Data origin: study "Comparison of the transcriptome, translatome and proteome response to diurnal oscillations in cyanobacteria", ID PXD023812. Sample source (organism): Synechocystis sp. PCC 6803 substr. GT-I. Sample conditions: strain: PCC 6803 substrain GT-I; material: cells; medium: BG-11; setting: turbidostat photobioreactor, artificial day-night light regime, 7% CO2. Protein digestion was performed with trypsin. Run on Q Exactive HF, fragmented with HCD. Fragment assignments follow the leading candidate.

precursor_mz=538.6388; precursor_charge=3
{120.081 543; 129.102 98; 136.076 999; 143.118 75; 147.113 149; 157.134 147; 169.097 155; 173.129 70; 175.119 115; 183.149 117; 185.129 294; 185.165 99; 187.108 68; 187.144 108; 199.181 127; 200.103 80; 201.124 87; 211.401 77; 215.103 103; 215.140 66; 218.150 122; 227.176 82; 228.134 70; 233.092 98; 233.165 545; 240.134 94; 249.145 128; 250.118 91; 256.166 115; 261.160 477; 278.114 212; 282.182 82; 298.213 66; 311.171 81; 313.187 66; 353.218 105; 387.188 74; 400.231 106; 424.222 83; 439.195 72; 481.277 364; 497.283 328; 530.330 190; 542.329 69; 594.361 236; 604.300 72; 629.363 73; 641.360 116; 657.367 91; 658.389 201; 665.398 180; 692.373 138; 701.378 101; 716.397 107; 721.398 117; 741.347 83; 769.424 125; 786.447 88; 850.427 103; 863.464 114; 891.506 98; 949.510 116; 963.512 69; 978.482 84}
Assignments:
y1-H2O 129.102
imm. Y 136.076
y1 147.113
b2 169.097
internal GAA 200.103
y2-NH3 201.124
y2 218.150
internal ALA 256.166
b3 282.182
internal LAQ 313.187
b4 353.218
b5 481.277
y6 530.330
b6 594.361
y7-NH3 641.360
y7 658.389
b7 665.398
y8-NH3 769.424
y8 786.447
y9 949.510
Putative IDs:
1. PALAQIAYQQGAAIAK (99%)
Calculated mass: 1612.8937 Da; Explained intensity: 38%; Cleavages seen: 11 of 15; Measured neutral mass: 1612.895 Da; Residues the ladder does not order: P1-A2, G11-I14